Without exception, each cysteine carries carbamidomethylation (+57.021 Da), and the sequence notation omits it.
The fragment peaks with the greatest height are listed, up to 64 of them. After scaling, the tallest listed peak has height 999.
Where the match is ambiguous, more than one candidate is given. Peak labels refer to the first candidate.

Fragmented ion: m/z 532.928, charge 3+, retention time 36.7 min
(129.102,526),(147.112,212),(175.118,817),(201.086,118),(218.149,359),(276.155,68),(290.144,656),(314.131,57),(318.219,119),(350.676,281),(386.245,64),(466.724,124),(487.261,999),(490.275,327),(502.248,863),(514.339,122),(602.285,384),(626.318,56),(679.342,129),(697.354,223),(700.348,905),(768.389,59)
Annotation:
y1	147.112
y2	276.155
y4	502.248
y6	700.348
y6++	350.676
b6	626.318
b7	697.354
b8	768.389
y1-H2O	129.102
b7-H2O	679.342
Call: EKAEPAAAEPTPEEK
Estimated probability: 99%
Mods: none
Explained intensity: 44%
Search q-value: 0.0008
Precursor neutral mass: 1595.762 Da

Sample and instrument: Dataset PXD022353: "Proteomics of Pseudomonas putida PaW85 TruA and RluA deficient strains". The sample comes from Pseudomonas putida KT2440. Recorded for this sample: strain: PaW85 (KT2440 isogenic); material: whole cells; genotype: rluA deletion; medium: M9 glucose + casamino acids; time: mid-log phase. Proteins were subjected to digestion with trypsin. Note that the instrument was LTQ Orbitrap XL.